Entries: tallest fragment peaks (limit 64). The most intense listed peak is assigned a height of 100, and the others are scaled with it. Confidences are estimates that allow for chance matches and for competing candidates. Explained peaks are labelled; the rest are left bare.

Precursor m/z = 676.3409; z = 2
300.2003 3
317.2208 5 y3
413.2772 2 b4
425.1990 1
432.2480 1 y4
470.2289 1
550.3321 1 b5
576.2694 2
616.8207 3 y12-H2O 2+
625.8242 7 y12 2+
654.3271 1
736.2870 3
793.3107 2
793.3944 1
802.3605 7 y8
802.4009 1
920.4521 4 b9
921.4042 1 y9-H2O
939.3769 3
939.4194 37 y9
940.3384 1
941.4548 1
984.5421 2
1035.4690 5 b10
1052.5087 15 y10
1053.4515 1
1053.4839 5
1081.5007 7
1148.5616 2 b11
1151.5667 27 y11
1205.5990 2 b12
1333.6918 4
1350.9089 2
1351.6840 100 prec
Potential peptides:
* TVVIHDGT[-18.0106]DDLGK - outside chance, 30%
* TVVIHD[-18.0106]GTDDLGK - outside chance, 30%
* TVVIHDGTD[-18.0106]DLGK - outside chance, 30%
Positional isomers that this scan does not fully resolve.
Precursor neutral mass: 1350.667 Da

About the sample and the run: Enzyme used for proteolysis: trypsin. Peptides were fragmented with CID and the spectra were recorded on autoflex.